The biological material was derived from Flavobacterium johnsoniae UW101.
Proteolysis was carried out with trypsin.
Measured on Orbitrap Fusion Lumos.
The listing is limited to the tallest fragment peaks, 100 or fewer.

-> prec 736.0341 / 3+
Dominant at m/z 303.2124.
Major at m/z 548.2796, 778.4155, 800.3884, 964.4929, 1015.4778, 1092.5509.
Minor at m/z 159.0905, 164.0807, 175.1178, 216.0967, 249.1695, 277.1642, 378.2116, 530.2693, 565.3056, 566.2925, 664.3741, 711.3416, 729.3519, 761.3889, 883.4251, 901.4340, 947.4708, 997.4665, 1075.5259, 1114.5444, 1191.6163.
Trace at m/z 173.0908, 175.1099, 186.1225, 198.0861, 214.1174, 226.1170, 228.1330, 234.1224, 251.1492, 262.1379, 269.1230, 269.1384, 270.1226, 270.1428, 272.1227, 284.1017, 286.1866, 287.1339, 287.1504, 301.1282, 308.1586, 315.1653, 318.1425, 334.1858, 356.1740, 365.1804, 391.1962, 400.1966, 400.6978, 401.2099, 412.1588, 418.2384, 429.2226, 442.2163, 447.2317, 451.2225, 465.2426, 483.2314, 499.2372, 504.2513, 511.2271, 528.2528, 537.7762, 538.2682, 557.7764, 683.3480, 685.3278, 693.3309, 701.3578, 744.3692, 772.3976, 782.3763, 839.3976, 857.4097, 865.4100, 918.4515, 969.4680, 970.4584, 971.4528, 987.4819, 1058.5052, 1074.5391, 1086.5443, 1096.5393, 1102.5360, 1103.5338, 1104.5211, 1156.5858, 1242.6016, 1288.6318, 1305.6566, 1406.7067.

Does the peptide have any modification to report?
Yes, this peptide carries an acetaldehyde adduct on the N-terminus.

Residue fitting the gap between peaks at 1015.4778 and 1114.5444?
Gap: 99.0666 | Match: valine (V) | Residue mass: 99.0684

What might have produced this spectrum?
* (+26.02)-HLTSTYATNVQWNVFDKR, probability 85%

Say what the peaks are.
imm(W)	159.09
b1	164.08
internal-AT	173.09
y1	175.12
internal-NV-CO	186.12
internal-TN-H2O	198.09
internal-NV	214.12
internal-TN	216.10
internal-VQ	228.13
a2	249.17
internal-ATN-H2O	269.12
b2	277.16
y2-NH3	286.19
internal-ATN	287.13
internal-WN	301.13
y2	303.21
internal-TNV	315.17
b6-H2O++	356.17
b6++	365.18
b3	378.21
internal-FDK	391.20
internal-WNV	400.20
b7++	400.70
y3-NH3	401.21
y3	418.24
b8-H2O++	442.22
b4-H2O	447.23
b8++	451.22
b4	465.24
b9-H2O++	499.24
internal-NVQW	528.25
y8-H2O++	537.78
y8-NH3++	538.27
b5-H2O	548.28
b10++	557.78
y4	565.31
b5	566.29
y5	664.37
a6	701.36
b6-H2O	711.34
b6	729.35
y6-NH3	761.39
a7	772.40
y6	778.42
b7-H2O	782.38
b7	800.39
b8-H2O	883.43
b8	901.43
y7-NH3	947.47
y7	964.49
a9	987.48
b9-H2O	997.47
b9	1015.48
y8-H2O	1074.54
y8-NH3	1075.53
a10	1086.54
y8	1092.55
b10-H2O	1096.54
b10	1114.54
y9	1191.62
b11	1242.60
y10-NH3	1288.63
y10	1305.66
y11	1406.71